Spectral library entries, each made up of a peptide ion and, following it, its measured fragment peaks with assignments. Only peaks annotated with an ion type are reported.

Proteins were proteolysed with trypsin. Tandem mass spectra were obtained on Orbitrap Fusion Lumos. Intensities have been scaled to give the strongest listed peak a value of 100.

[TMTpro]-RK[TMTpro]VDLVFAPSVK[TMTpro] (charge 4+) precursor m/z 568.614
120.08	16	immonium F
275.70	1	y2(2+)
305.21	9	intact tag
367.74	31	y4(2+)
369.91	54	b4(3+)
407.60	18	b5(3+)
440.63	32	b6(3+)
451.32	97	y1
489.65	41	b7(3+)
513.33	38	b8(3+)
550.39	45	y2
554.36	55	b4(2+)
610.90	28	b5(2+)
637.42	66	y3
651.92	8	b6-NH3(2+)
660.44	68	b6(2+)
733.97	66	b7(2+)
734.47	100	y4
769.49	37	b8(2+)
805.51	4	y5
852.53	4	b10-H2O(2+)
853.03	5	b10-NH3(2+)
861.53	5	b10(2+)
Match probability: 99%

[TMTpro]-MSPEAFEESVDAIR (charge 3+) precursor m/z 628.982
120.08	64	immonium F
175.12	20	y1
277.12	15	internal-FE
298.14	11	internal-PEA
359.24	35	y3
436.25	28	b1
474.27	47	y4
505.28	31	b2-H2O
523.28	63	b2
573.33	17	y5
660.36	43	y6
749.38	98	b4
771.40	25	y7-H2O
789.41	54	y7
820.42	100	b5
900.44	20	y8-H2O
918.45	53	y8
967.49	11	b6
1065.52	21	y9
Match probability: 99%

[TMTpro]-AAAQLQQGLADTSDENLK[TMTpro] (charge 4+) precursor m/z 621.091
217.08	5	internal-DT
242.15	6	internal-QL
245.08	4	internal-DE
257.12	4	internal-QQ
305.21	6	intact tag
370.21	3	internal-QLQ
376.25	10	b1
447.29	28	b2
451.32	100	y1
518.33	39	b3
564.40	26	y2
618.39	7	a4
646.38	84	b4
661.42	8	y3-NH3
678.45	14	y3
731.48	3	a5
759.47	27	b5
790.47	5	y4-NH3
807.49	5	y4
887.53	15	b6
905.49	3	y5-NH3
922.51	5	y5
1009.55	5	y6
1015.59	4	b7
1072.61	4	b8
Match probability: 99%

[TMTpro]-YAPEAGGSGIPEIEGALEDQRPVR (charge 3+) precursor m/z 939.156
175.12	12	y1
227.10	9	internal-PE
298.14	6	internal-APE
328.20	100	y5(2+)
340.19	7	internal-IPE
371.24	20	y3
385.72	6	y6(2+)
440.28	15	a1
468.28	47	b1
539.31	65	b2
570.81	24	y10(2+)
638.37	18	y5-NH3
655.40	60	y5
691.87	20	y12(2+)
753.40	8	y6-NH3
765.41	21	b4
770.42	10	y6
796.40	10	y14-NH3(2+)
804.92	45	y14(2+)
836.44	10	b5
893.46	9	b6
933.48	14	y17(2+)
1026.02	18	y20(2+)
1026.53	25	y20(2+) M+1
1094.54	35	b9
1139.08	35	y22(2+)
1139.57	70	y22(2+) M+1
1140.60	10	y10
1174.59	25	y23(2+)
1207.63	32	b10
1252.63	8	y11-NH3
1591.80	29	y14-NH3
1608.82	20	y14
Match probability: 99%

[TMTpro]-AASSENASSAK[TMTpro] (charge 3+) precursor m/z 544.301
199.07	8	internal-SE-H2O
217.08	7	internal-SE
226.08	9	internal-EN-H2O
244.09	5	internal-EN
261.68	4	y2(2+)
305.21	10	intact tag
313.11	3	internal-SEN-H2O
331.12	6	internal-SEN
376.25	25	b1
447.29	45	b2
451.32	92	y1
506.33	4	a3
516.31	20	b3-H2O
522.36	69	y2
534.32	59	b3
591.38	4	y3-H2O
593.36	8	a4
603.34	43	b4-H2O
609.39	64	y3
621.35	57	b4
678.41	6	y4-H2O
696.42	50	y4
722.40	12	a5
732.38	11	b5-H2O
750.39	100	b5
767.46	5	y5
836.44	4	a6
864.44	28	b6
881.50	2	y6
907.48	2	a7
935.47	5	b7
Match probability: 99%